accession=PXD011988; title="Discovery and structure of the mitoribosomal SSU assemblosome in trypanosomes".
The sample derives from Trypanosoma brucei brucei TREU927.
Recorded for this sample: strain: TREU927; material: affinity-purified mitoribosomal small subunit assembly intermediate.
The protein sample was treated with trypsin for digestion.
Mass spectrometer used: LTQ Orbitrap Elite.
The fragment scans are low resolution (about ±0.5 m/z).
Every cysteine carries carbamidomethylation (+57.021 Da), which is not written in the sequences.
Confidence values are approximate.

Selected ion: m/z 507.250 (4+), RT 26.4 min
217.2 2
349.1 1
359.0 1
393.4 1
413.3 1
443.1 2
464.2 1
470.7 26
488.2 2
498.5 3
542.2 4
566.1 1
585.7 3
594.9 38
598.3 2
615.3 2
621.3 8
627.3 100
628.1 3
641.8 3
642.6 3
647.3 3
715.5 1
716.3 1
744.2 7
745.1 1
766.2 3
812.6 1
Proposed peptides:
* FPSAHGFLTRPYSTDSSR, probability 99%
Chemical formula: C90H132N26O28 | Monoisotopic mass: 2024.9704 Da | Source protein: Mitochondrial SSU ribosomal protein (Tb11.02.0130, Q386Q7) | Residues: 438-455 | Observed mass: 2024.971 Da | Order not fixed by the main ion series: S3-A4, H5-F7, T9-R18
Matched peaks:
* 470.7 = b9-H2O(2+)
* 542.2 = y14(3+)
* 585.7 = y10(2+)
* 594.9 = y16(3+)
* 627.3 = y17(3+)
* 641.8 = y11(2+)